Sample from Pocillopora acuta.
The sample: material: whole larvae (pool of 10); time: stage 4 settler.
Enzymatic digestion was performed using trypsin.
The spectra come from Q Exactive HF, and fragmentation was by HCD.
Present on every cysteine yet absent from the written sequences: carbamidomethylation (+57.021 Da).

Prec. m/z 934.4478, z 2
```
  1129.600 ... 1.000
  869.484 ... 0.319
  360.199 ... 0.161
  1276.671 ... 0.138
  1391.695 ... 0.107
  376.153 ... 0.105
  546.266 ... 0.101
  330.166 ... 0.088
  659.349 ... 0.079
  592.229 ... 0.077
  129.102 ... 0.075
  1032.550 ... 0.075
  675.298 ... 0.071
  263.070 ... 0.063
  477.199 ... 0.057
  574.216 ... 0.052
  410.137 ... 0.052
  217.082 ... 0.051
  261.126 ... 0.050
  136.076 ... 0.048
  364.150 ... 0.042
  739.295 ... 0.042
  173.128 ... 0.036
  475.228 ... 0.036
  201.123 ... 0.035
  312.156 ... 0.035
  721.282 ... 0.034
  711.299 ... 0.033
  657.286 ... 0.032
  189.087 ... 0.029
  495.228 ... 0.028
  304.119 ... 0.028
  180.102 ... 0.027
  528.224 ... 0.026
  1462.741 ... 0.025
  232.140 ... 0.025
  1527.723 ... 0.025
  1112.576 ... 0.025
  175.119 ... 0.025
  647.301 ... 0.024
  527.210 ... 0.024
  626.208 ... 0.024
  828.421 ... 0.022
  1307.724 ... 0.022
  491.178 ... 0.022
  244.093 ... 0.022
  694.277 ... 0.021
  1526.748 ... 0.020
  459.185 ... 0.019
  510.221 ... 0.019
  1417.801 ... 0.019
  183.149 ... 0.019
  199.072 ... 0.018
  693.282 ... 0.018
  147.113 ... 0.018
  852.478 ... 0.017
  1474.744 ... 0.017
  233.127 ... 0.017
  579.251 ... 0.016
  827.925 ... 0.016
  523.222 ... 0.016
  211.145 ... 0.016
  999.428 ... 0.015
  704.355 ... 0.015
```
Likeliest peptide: TDLM[+15.9949]DFPYPIIADQGR 99%
Precursor error: -0.6 ppm | Observed mass: 1866.881 Da | Residues the ladder does not order: T1-D2, P9-I10
Fragment assignments: {"1129.600": "y10", "869.484": "y8", "360.199": "y3", "1276.671": "y11", "1391.695": "y12", "376.153": "internal DLM[+15.9949]", "546.266": "y5", "330.166": "b3", "659.349": "y6", "592.229": "b5", "1032.550": "y9", "675.298": "b6-CH4SO", "263.070": "internal M[+15.9949]D", "477.199": "b4", "574.216": "b5-H2O", "410.137": "internal M[+15.9949]DF", "217.082": "b2", "261.126": "internal LM[+15.9949]", "136.076": "imm. Y", "739.295": "b6", "475.228": "y4", "312.156": "b3-H2O", "721.282": "b6-H2O", "711.299": "a6", "189.087": "a2", "232.140": "y2", "1112.576": "y10-NH3", "175.119": "y1", "491.178": "internal DLM[+15.9949]D", "244.093": "internal DQ", "459.185": "b4-H2O", "183.149": "internal PI-CO", "199.072": "b2-H2O", "523.222": "internal LM[+15.9949]DF", "211.145": "internal PI"}